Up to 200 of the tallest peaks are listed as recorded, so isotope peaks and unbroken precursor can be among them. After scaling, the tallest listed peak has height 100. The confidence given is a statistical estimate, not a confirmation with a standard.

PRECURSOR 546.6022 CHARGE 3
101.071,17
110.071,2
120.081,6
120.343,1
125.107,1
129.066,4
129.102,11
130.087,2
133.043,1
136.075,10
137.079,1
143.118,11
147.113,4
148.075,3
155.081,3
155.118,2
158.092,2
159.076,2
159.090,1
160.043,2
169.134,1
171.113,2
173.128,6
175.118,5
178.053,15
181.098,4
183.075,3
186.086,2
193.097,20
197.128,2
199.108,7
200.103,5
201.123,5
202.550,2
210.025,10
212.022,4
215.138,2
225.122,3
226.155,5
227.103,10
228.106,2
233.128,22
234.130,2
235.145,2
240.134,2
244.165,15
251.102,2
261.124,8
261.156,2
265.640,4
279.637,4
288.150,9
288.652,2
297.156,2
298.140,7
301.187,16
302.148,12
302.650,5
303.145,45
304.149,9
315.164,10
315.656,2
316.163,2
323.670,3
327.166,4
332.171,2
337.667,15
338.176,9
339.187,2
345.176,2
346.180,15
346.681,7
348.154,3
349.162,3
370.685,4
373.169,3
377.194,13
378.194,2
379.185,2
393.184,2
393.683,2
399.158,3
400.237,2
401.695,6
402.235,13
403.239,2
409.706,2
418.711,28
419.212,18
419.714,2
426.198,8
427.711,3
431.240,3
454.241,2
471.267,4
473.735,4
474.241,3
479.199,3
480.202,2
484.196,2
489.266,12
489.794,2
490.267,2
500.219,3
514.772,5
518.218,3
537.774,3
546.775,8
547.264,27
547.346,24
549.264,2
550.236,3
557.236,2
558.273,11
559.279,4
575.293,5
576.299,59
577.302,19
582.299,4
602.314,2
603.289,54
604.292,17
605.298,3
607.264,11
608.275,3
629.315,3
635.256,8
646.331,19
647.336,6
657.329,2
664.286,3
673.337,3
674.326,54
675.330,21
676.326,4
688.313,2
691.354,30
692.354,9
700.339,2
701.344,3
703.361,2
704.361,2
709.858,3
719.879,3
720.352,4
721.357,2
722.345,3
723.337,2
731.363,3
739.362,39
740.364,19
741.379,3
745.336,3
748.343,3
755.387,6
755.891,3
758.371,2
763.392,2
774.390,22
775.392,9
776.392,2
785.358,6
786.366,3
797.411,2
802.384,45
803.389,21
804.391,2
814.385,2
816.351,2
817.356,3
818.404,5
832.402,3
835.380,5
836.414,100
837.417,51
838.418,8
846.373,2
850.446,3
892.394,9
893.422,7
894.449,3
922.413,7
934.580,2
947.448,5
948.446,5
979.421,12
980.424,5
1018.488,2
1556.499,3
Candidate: [Carbamidomethyl]-YRPEAQPYSSTGPK, 70%; anything else, 30%
What each peak is:
ion	m/z
immonium Q	101.071
y1-H2O	129.102
y1-NH3	130.087
immonium Y	136.075
immonium Y M+1	137.079
y1	147.113
int. GP	155.081
int. TG	159.076
a1	193.097
int. PE-CO	199.108
int. AQ	200.103
y2-H2O	226.155
int. PE	227.103
int. PE M+1	228.106
int. PY-CO	233.128
int. PY-CO M+1	234.130
y2	244.165
int. YS	251.102
int. PY	261.124
int. AQP	297.156
int. PEA	298.140
y3	301.187
b4 2+	302.148
b4 2+ M+1	302.650
b5 2+	337.667
int. PYS	348.154
b2	377.194
b2 M+1	378.194
b6-NH3 2+	393.184
b6-NH3 2+ M+1	393.683
b6 2+	401.695
y4	402.235
y4 M+1	403.239
y8-H2O 2+	409.706
y8 2+	418.711
y8 2+ M+1	419.212
y8 2+ M+2	419.714
int. PEAQ	426.198
int. RPEA	454.241
y9-H2O 2+	473.735
y9-H2O 2+ M+1	474.241
y5	489.266
y5 M+1	490.267
a4	575.293
y6	576.299
y6 M+1	577.302
b4	603.289
b4 M+1	604.292
b4 M+2	605.298
a5	646.331
a5 M+1	647.336
b5	674.326
b5 M+1	675.330
y7	739.362
y7 M+1	740.364
a6	774.390
a6 M+1	775.392
a6 M+2	776.392
b6-NH3	785.358
b6-NH3 M+1	786.366
b6	802.384
b6 M+1	803.389
b6 M+2	804.391
y8-H2O	818.404
y8	836.414
y8 M+1	837.417
y8 M+2	838.418
y9-NH3	947.448
y9-NH3 M+1	948.446
y10-NH3	1018.488

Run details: The material is from Mus musculus. Sample conditions: material: keratinocytes; genotype: Cre-inducible TurboID-MAP3K1 transgenic. Digestion enzyme: trypsin. Acquired on Orbitrap Eclipse with HCD.